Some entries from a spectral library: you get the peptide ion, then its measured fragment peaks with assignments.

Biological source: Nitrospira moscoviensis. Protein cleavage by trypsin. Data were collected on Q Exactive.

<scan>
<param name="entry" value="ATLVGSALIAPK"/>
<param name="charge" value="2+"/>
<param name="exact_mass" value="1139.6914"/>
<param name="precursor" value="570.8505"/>
<peak_mz>84.045 84.081 86.097 95.060 100.076 101.071 102.055 110.071 120.080 127.087 129.102 130.065 130.086 136.075 141.101 143.117 145.096 147.112 155.081 159.090 169.097 171.113 173.091 175.118 181.096 183.149 185.164 186.123 187.070 187.143 200.138 201.086 204.133 213.159 215.138 216.097 226.154 244.164 268.164 286.175 301.185 308.632 315.201 329.180 357.246 358.169 367.232 372.221 382.210 400.214 414.268 428.289 442.263 479.197 484.738 485.303 495.294 513.298 539.759 541.368 699.441 756.457 855.522 900.498</peak_mz>
<y>7 12 100 3 5 4 8 27 9 3 25 6 6 7 4 7 11 8 13 4 4 5 18 6 2 4 18 3 3 8 6 3 4 5 6 3 6 29 43 7 4 4 18 6 3 3 3 3 3 8 2 3 6 3 3 3 3 4 2 3 3 25 12 3</y>
<label>"" "imm K-NH3" "imm L/I" "" "" "" "" "" "" "" "y1-H2O" "" "y1-NH3" "" "internal AP-CO" "" "a2" "y1" "b2-H2O" "" "internal AP" "" "b2" "" "" "" "internal LV-CO" "" "" "internal TL-CO" "" "" "" "internal LV" "internal TL" "internal GSA" "y2-H2O" "y2" "b3-H2O" "b3" "" "" "y3" "internal GSAL" "" "" "b4-H2O" "" "" "" "a5" "y4" "b5" "" "" "" "" "" "" "y5" "y7" "y8" "y9" ""</label>
</scan>
ID confidence: 99%